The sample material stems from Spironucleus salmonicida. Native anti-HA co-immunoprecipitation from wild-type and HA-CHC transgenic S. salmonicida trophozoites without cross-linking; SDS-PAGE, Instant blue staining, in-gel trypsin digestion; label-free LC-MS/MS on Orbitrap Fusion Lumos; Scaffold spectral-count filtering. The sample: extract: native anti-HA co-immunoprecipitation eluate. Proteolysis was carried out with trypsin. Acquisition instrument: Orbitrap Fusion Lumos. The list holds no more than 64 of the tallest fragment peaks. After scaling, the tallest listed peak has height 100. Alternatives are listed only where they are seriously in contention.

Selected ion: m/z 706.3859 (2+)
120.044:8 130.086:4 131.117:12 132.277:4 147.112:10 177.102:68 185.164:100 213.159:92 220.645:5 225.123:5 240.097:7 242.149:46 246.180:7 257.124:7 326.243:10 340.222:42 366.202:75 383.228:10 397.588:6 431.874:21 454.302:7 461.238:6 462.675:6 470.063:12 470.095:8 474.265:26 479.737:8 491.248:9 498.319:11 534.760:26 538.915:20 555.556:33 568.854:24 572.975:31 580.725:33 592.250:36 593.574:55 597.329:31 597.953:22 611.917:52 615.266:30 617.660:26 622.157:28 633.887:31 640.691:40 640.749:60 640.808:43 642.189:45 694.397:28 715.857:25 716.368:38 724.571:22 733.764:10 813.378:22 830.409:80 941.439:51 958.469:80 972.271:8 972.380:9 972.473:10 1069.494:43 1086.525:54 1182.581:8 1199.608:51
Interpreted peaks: 147.112 = y(1), 246.180 = y(2), 474.265 = y(4), 716.368 = y(6), 830.409 = y(7), 958.469 = y(8), 479.737 = y(8)++, 1086.525 = y(9), 1199.608 = y(10), 213.159 = b(2), 326.243 = b(3), 454.302 = b(4), 130.086 = y(1)-NH3, 813.378 = y(7)-NH3, 941.439 = y(8)-NH3, 1069.494 = y(9)-NH3, 1182.581 = y(10)-NH3, 185.164 = a(2)
Interpretation: LVLQQNNQNNVK (99%)
Chemical formula: C59H102N20O20
Calculated mass: 1410.7579 Da
Intensity explained: 38%
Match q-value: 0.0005
Source protein: DBF4-type domain-containing protein (SS50377_15091, V6LMY4)
Position in protein: 575-586
Protein's organism: Spironucleus salmonicida